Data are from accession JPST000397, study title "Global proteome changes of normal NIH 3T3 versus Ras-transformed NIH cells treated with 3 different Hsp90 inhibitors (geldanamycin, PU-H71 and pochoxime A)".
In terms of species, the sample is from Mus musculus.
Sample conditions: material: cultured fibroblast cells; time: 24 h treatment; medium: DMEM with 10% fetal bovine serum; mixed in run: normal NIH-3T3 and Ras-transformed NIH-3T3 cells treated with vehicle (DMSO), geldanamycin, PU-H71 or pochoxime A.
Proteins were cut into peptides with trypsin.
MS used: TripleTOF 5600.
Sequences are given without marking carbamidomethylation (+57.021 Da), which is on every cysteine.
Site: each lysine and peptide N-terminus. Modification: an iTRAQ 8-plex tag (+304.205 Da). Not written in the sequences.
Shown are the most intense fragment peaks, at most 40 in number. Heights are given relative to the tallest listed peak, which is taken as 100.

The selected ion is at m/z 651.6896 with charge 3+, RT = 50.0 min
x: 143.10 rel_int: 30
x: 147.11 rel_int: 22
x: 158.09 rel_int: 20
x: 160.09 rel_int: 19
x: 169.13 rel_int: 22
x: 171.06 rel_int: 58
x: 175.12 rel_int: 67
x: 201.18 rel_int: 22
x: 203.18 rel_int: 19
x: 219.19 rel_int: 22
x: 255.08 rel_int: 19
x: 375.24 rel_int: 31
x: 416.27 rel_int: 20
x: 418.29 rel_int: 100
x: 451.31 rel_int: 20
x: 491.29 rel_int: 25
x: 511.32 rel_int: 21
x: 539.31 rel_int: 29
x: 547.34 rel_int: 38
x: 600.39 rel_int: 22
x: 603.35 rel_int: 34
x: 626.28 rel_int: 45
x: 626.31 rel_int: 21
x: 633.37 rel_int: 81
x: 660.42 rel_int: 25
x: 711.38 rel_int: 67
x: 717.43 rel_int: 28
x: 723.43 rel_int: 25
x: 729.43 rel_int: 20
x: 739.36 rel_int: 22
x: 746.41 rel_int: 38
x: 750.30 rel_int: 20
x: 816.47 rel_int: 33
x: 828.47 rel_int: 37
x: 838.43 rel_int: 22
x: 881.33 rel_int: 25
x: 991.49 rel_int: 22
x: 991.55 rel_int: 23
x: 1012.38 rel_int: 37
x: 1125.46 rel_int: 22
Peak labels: 175.12 -> y1, 375.24 -> y3, 603.35 -> y5, 539.31 -> b2, 723.43 -> b4, 158.09 -> y1-17, 511.32 -> a2
Best hit: SFLAAANEEILDSLR, probability 0.90
Modified residues: only the fixed ones | Bond coverage: 5 of 14 | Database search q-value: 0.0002 | Precursor neutral mass: 1952.047 Da | Residues the ladder does not order: S1-F2, L3-A4, A5-I10, L11-D12, S13-L14